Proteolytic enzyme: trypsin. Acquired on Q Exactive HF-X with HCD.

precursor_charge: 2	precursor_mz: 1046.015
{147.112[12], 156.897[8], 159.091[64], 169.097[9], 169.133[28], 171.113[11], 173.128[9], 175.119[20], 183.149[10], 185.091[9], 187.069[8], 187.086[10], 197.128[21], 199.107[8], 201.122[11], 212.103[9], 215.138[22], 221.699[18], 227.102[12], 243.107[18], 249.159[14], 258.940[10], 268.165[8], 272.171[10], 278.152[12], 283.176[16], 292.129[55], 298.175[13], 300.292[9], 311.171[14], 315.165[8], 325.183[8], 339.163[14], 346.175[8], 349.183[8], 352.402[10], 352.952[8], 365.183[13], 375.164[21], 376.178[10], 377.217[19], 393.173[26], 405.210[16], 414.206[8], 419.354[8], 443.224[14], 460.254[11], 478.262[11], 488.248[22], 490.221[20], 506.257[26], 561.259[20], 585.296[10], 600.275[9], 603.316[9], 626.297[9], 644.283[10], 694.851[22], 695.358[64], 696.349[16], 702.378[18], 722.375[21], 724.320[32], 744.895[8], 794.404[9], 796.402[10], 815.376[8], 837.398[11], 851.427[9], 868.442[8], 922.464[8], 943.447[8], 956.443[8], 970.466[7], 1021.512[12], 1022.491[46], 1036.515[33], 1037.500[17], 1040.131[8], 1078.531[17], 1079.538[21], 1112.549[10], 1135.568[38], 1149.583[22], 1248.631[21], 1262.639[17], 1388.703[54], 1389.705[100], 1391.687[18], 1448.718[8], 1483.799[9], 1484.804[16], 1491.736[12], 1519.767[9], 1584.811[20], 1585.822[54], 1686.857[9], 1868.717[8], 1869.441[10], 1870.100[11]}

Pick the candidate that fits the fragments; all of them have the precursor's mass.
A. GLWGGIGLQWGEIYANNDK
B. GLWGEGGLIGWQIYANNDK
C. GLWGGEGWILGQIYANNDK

Candidate C. Matched b and y fragment ions: 8 for A, 10 for B and 12 for C.

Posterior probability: 99%
Annotation: 147.112 [y1 +K]; 376.178 [y3 +ND]; 490.221 [y4 +N]; 561.259 [y5 +A]; 724.320 [y6 +Y]; 837.398 [y7 +I]; 1022.491 [y9 +GQ]; 1135.568 [y10 +L]; 1248.631 [y11 +I]; 1491.736 [y13 +GW]; 171.113 [b2 +GL]; 414.206 [b4 +WG]; 600.275 [b6 +GE]; 956.443 [b9 +GWI]; 1584.811 [b15-NH3]; 1037.500 [p-NH3²⁺]; 159.091 [immonium W]
Likely interfering peptide: AGYITPVPGGVGPMTVAMLMK/2 at m/z 1045.55, with 278.152 [y2]; 292.129 [b3]; 405.210 [b4]; 506.257 [b5]; 702.378 [b7]; 1021.512 [y9]; 1078.531 [y10]; 1388.703 [y14]